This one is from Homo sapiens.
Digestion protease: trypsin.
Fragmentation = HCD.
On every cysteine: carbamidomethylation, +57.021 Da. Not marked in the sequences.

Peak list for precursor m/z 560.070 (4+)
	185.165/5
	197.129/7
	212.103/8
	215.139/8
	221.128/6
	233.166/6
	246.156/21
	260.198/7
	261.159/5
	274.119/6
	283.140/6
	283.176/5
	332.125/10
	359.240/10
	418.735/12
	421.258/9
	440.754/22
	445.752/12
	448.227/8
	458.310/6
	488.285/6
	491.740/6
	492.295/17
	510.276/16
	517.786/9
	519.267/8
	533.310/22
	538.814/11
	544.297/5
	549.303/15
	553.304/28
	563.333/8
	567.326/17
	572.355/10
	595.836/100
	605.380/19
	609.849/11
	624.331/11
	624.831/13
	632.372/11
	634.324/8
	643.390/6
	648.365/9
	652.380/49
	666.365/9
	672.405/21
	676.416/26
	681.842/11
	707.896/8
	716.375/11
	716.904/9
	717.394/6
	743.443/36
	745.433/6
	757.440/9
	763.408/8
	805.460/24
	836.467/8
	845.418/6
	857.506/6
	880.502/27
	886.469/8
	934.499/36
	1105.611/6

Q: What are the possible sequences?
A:
* LVHAALAEELGGPVHALAIQ[Deamidated]AR, secure, 99%

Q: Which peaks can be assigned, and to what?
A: [(185.165, "a(2)"), (197.129, "int. PV"), (212.103, "int. GGP"), (246.156, "y(2)"), (421.258, "b(4)"), (440.754, "y(8)^2+"), (488.285, "y(4)"), (492.295, "b(5)"), (538.814, "y(10)^2+"), (567.326, "y(11)^2+"), (595.836, "y(12)^2+"), (605.380, "b(6)"), (652.380, "y(13)^2+"), (672.405, "y(6)"), (676.416, "b(7)"), (707.896, "y(14)-H2O^2+"), (716.904, "y(14)^2+"), (743.443, "y(7)"), (805.460, "b(8)"), (880.502, "y(8)"), (934.499, "b(9)")]

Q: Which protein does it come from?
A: BolA-like protein 1 (BOLA1, Q9Y3E2), residues 88 to 109.

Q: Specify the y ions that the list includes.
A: y2, y4, y6, y7, y8, y10, y11, y12, y13 and y14.

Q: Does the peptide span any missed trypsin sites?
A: Zero missed sites.